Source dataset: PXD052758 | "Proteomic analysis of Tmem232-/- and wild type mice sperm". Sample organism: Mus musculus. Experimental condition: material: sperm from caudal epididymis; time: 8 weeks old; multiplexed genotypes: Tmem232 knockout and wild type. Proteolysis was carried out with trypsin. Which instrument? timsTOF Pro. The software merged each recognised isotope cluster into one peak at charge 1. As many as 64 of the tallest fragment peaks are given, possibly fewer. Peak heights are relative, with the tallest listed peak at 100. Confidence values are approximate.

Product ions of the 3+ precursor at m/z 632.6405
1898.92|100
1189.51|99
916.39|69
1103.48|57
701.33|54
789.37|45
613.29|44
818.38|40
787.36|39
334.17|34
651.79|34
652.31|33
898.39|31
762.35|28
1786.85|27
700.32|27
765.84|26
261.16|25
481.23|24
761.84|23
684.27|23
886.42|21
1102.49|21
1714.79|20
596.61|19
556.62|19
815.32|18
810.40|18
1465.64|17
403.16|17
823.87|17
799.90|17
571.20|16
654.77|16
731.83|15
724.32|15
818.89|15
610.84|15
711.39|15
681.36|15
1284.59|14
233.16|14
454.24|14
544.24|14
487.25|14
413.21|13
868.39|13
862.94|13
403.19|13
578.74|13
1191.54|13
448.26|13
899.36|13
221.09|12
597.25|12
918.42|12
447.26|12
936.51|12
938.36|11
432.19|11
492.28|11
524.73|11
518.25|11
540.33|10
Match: FLLGYLSWESSAEEHK (confidence 0.99)
Molecular formula: C88H126N20O27
Theoretical neutral mass: 1894.9101 Da
Precursor error: -5.5 ppm
Bond coverage: 11 of 15
Species: Mus musculus
Assignments: 233.16 a2; 261.16 b2; 334.17 internal-LGY; 403.16 internal-SWE; 413.21 y3; 613.29 y5; 651.79 y11(2+); 700.32 y6; 724.32 y12-18(2+); 761.84 y13(2+); 787.36 y7; 818.38 y14(2+); 898.39 y8-18; 899.36 y8-17; 916.39 y8; 1102.49 y9; 1189.51 y10; 1284.59 y11-18; 1465.64 y12